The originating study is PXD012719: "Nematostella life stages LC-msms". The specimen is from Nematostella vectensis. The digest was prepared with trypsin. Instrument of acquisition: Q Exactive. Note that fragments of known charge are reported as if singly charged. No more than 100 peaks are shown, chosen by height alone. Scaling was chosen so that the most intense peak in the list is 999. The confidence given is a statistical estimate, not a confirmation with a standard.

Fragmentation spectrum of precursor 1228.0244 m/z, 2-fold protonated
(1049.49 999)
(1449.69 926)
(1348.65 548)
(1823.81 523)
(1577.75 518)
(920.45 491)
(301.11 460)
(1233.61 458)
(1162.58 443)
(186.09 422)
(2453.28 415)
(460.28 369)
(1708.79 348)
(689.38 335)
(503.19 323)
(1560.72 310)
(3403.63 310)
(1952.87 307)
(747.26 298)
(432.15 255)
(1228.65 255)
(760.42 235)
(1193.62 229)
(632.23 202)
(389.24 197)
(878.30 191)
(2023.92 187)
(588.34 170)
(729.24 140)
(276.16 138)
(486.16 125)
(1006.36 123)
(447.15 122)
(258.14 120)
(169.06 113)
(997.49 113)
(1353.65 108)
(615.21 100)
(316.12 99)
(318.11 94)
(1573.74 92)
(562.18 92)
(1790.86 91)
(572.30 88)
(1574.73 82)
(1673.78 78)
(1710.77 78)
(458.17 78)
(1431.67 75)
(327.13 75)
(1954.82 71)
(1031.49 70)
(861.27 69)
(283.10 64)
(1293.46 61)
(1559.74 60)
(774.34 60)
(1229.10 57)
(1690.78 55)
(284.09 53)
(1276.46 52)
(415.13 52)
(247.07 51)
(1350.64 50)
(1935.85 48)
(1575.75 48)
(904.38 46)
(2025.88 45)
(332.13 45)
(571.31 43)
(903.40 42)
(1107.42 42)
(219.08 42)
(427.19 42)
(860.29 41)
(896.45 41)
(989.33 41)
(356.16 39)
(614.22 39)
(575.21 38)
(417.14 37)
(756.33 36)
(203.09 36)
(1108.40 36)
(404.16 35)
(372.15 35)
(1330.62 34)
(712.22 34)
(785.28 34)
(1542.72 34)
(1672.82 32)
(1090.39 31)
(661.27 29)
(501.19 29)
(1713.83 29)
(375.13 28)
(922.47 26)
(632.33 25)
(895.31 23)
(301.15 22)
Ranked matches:
1) NADMAEDMQTDAIEC[Carbamidomethyl]ATQALEK (prob. 0.99)
Mods: carbamidomethylation on C15
Elemental formula: C97H159N27O41S3
Precursor mass error: -0.3 ppm
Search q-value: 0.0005
Protein: Dynein light chain (NEMVEDRAFT_v1g236679, A7RVI5)
Position in protein: 10-31
Observed mass: 2454.034 Da
Order not shown by the fragments: N1-A2, E21-K22
Matched peaks:
276.16: y2
389.24: y3
460.28: y4
588.34: y5
689.38: y6
760.42: y7
920.45: y8
1049.49: y9
1162.58: y10
1233.61: y11
1348.65: y12
1449.69: y13
1577.75: y14
1708.79: y15
1823.81: y16
1952.87: y17
186.09: b2
301.11: b3
432.15: b4
503.19: b5
632.23: b6
747.26: b7
878.30: b8
1006.36: b9
1107.42: b10
1293.46: b12
258.14: y2-H2O
571.31: y5-NH3
1431.67: y13-H2O
1559.74: y14-H2O
1560.72: y14-NH3
1690.78: y15-H2O
903.40: y16-H2O^2
169.06: b2-NH3
283.10: b3-H2O
284.09: b3-NH3
415.13: b4-NH3
486.16: b5-NH3
614.22: b6-H2O
615.21: b6-NH3
860.29: b8-H2O
861.27: b8-NH3
989.33: b9-NH3
404.16: a4
203.09: int MA
219.08: int DM-CO
247.07: int DM
301.15: int ATQ
316.12: int AED
318.11: int ADM
332.13: int MAE
447.15: int DMAE